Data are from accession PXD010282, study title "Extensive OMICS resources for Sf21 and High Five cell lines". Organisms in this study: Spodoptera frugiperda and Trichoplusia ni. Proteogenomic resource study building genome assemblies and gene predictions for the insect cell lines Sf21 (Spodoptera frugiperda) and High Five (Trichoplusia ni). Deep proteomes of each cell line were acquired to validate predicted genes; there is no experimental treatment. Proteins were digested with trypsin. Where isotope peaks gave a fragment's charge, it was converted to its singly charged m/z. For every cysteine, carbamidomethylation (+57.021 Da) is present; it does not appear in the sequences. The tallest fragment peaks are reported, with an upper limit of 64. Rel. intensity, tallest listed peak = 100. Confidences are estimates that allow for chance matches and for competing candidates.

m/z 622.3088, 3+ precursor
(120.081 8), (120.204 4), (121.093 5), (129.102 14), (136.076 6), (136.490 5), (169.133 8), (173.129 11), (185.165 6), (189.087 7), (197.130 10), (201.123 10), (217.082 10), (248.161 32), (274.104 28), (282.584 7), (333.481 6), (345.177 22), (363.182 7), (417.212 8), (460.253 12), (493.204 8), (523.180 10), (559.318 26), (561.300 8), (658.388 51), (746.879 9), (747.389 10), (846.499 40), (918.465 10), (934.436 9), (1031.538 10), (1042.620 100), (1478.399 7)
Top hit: SEGVPGYVM[Oxidation]DGVVVVGER, probability 0.90
Formula: C80H129N21O28S; Calculated monoisotopic mass: 1863.9037 Da; Precursor mass error: +0.5 ppm; Bonds covered: 6 of 17; Protein: Multivesicular body subunit 12A (LOC113494603, A0A7E5VKJ1); Location: 69-86; Order not fixed by the main ion series: S1-E2, P5-V12, V15-R18
Ion assignments: y4 (460.253) | y5 (559.318) | y6 (658.388) | y14(2+) (746.879) | b2 (217.082) | b3 (274.104) | a2 (189.087) | VPGY internal (417.212) | immonium Y (136.076)